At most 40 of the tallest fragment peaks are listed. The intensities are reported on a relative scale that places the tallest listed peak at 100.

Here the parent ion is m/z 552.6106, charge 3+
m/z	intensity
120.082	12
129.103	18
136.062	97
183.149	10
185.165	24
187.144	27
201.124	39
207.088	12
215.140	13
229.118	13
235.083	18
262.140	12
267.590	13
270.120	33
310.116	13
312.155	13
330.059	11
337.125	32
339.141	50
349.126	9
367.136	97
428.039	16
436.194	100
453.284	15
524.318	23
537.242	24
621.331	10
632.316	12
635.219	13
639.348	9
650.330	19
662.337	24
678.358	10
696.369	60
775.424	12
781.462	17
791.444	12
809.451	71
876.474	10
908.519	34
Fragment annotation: 270.120 (y2 +HN), 267.590 (y4++ +PS(+79.97)), 635.219 (y5 +T), 453.284 (b5), 524.318 (b6 +A), 639.348 (b7 +D), 696.369 (b8 +G), 809.451 (b9 +I), 908.519 (b10 +V), 339.141 (y3-H3PO4), 436.194 (y4-H3PO4), 537.242 (y5-H3PO4), 650.330 (y6-H3PO4), 621.331 (b7-H2O), 678.358 (b8-H2O), 791.444 (b9-H2O), 781.462 (a9), 187.144 (internal-IT-CO), 215.140 (internal-IT)
Sequence: KGGPLADGIVITPS(+79.97)HN
Probability: 0.99
Alternative assignments: none close
Theoretical neutral mass: 1654.8080 Da
Cleavages seen: 9 of 15

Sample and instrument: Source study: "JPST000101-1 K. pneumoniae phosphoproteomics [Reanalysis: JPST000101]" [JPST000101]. The sample is from Klebsiella pneumoniae. Conditions of this sample: extract: phosphopeptide enrichment. Proteolysis: trypsin. The peptides were measured on TripleTOF 5600.